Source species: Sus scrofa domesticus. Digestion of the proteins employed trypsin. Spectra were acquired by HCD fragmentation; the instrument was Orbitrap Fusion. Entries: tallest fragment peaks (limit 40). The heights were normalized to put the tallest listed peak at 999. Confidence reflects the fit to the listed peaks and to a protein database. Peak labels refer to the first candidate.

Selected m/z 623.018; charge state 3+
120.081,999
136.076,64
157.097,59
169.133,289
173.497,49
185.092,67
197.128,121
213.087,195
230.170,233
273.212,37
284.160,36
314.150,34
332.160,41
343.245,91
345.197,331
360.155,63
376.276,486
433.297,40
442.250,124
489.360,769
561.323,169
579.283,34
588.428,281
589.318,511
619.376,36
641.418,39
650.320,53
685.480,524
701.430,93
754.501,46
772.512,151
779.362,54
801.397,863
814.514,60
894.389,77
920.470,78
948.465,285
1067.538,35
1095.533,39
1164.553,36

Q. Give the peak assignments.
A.
376.28	y1 +K[+229.1629]
489.36	y2 +L
588.43	y3 +V
685.48	y4 +P
343.25	y4 2+
772.51	y5 +S
345.20	b1 +[+229.1629]-D
442.25	b2 +P
589.32	b3 +F
801.40	b5 +PD
948.47	b6 +F
1095.53	b7 +F
754.50	y5-H2O
1164.55	b8-H2O
561.32	a3
920.47	a6
1067.54	a7
157.10	SP-CO internal
169.13	PV-CO internal
185.09	SP internal
197.13	PV internal
213.09	PD internal
284.16	SPV internal
314.15	FSP-H2O internal
332.16	FSP internal
360.16	FPD internal
120.08	immonium F
230.17	whole tag

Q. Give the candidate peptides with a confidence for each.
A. [+229.1629]-DPFPDFFSPVLK[+229.1629] 99%

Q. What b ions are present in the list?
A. b1, b2, b3, b5, b6 and b7.

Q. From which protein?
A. Fibrinogen alpha chain (A0A8D1JIP8), residues 589 to 600 (shared; other genes: 16).

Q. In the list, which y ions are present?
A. y1, y2, y3, y4 and y5.

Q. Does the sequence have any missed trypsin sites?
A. Zero missed sites.